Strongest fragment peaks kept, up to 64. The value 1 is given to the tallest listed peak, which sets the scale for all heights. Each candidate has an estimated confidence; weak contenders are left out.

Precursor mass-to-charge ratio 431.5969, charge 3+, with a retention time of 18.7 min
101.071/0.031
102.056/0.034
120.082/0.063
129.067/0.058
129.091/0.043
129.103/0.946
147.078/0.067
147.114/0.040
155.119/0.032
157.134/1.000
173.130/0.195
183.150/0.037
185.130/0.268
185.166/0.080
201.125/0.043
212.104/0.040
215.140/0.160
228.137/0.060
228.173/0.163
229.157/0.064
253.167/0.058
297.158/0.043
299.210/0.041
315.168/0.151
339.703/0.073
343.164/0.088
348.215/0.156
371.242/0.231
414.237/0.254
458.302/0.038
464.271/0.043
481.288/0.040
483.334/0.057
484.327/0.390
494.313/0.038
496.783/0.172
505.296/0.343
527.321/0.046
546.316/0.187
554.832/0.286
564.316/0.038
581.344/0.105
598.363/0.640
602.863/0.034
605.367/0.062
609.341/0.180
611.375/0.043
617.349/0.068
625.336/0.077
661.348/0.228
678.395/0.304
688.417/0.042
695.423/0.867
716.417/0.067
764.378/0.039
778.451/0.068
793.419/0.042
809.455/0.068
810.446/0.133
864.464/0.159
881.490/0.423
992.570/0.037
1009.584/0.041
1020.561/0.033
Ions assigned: y2 (215.140) | y3 (371.242) | y4 (484.327) | y6 (695.423) | y6++ (348.215) | y7 (810.446) | y8 (881.490) | y9 (1009.584) | y9++ (505.296) | y10++ (554.832) | y11++ (611.375) | b2 (185.130) | b5 (483.334) | b6 (598.363) | b8 (809.455) | y5-NH3 (581.344) | y6-NH3++ (339.703) | y7-NH3 (793.419) | y8-NH3 (864.464) | y9-NH3++ (496.783) | y10-NH3++ (546.316) | y11-NH3++ (602.863) | a2 (157.134) | internal PN (212.104) | internal NL (228.137) | internal VK (228.173) | internal VKA (299.210) | internal KAD (315.168) | internal VKAD (414.237) | internal PNLR (481.288)
Likeliest peptide: ALVKADPNLRPV, probability 0.99
Modified residues: none
Calculated mass: 1291.7612 Da
Mass error: +5.9 ppm
Backbone bonds with an ion: 9 of 11
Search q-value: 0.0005
Protein: Small ribosomal subunit protein uS9 (rpsI, A0A1M6GB14)
Precursor neutral mass: 1291.769 Da
Peptide ends: one end was not made by the enzyme

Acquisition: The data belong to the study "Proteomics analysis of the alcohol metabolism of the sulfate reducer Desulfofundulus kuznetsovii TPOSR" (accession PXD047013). Species sampled: Desulfofundulus sp. TPOSR. Recorded for this sample: strain: TPOSR (DSM 110707); genome: GCF_011393055.1; material: cells; treatment: methanol (20 mM) as electron donor; time: mid-exponential phase. For digestion, trypsin was used. Instrument = Orbitrap Exploris 480; fragmentation = HCD.